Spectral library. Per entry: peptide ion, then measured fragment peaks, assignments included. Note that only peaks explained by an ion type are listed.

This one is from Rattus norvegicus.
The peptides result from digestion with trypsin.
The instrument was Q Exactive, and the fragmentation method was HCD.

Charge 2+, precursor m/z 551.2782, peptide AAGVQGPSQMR
143.081 16 b2+
155.082 5 internal GP
157.097 10 internal GV
158.092 4 y1-NH3+
175.120 15 y1+
185.092 4 internal PS
200.103 43 b3+
228.135 8 internal VQ
271.176 37 a4+
299.171 9 b4+
306.159 4 y2+
393.186 16 y7-H2O++
402.198 4 y7++
618.303 31 y5+
675.323 100 y6+
786.354 26 y7-NH3+
803.381 89 y7+
959.472 20 y9+
Posterior probability: 99%

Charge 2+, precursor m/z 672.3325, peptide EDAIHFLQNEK
147.113 35 y1+
227.066 16 b2-H2O+
245.076 45 b2+
258.144 24 y2-H2O+
276.154 16 y2+
285.134 27 internal HF
298.102 34 b3-H2O+
316.113 67 b3+
390.199 34 y3+
458.237 85 y7++
500.247 13 y4-H2O+
501.231 19 y4-NH3+
518.254 27 y4+
526.279 13 internal HFLQ
538.264 19 a5+
548.244 25 b5-H2O+
566.256 36 b5+
631.339 55 y5+
663.331 29 precursor-H2O++
663.827 31 precursor-H2O++ M+1
685.330 13 a6+
695.311 22 b6-H2O+
713.325 25 b6+
778.408 88 y6+
808.404 17 b7-H2O+
826.409 18 b7+
915.467 100 y7+
954.460 14 b8+
Posterior probability: 99%

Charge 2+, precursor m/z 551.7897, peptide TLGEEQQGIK
147.112 12 y1+
187.071 3 internal GE
187.143 100 a2+
197.128 4 b2-H2O+
215.139 16 b2+
317.217 3 y3+
445.280 3 y4+
515.207 3 internal EEQQ
573.340 5 y5+
702.382 8 y6+
831.413 4 y7+
888.438 76 y8+
Posterior probability: 99%

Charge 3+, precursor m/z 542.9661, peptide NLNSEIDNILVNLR
175.119 11 y1+
200.139 25 a2+
202.082 7 internal NS
214.118 4 internal VN
227.175 6 internal IL
228.134 17 b2+
230.076 6 internal DN
271.177 6 y2-NH3+
288.203 4 y2+
313.114 4 internal NSE-H2O
327.204 6 internal LVN
331.124 7 internal NSE
342.177 5 b3+
343.162 4 internal IDN
385.219 7 y3-NH3+
402.245 23 y3+
429.209 4 b4+
444.208 3 internal LNSE
501.314 79 y4+
540.239 7 b5-H2O+
541.228 5 b5-NH3+
558.251 10 b5+
614.398 100 y5+
654.312 4 b6-NH3+
671.334 5 b6+
727.482 8 y6+
769.343 5 b7-NH3+
786.359 6 b7+
841.524 7 y7+
883.379 5 b8-NH3+
900.401 6 b8+
956.551 9 y8+
1069.630 4 y9+
Posterior probability: 99%

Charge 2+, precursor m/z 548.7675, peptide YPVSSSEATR
158.092 2 y1-NH3+
169.133 28 internal PV-CO
175.118 16 y1+
187.108 1 internal VS
197.128 13 internal PV
233.128 17 a2+
261.123 16 b2+
284.159 4 internal PVS
347.200 4 y3+
360.191 1 b3+
467.233 20 y9++
476.245 4 y4+
563.277 7 y5+
650.307 16 y6+
719.332 3 y7-H2O+
737.340 100 y7+
818.397 2 y8-H2O+
819.390 2 y8-NH3+
836.408 52 y8+
933.461 15 y9+
Posterior probability: 99%

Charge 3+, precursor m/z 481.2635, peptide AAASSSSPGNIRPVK
143.081 58 b2+
147.076 6 internal SS-CO
147.113 9 y1+
157.060 7 internal SS-H2O
159.076 7 internal AS
175.071 8 internal SS
214.118 8 b3+
343.235 6 y3+
432.263 5 y8-NH3++
440.771 84 y8++
484.288 19 y9++
499.335 8 y4+
527.799 8 y10++
538.310 6 internal PGNIR
571.313 14 y11++
614.832 16 y12++
615.336 21 y12++ M+1
650.352 21 y13++
726.464 8 y6+
783.480 21 y7+
863.505 6 y8-NH3+
880.533 100 y8+
967.569 7 y9+
Posterior probability: 99%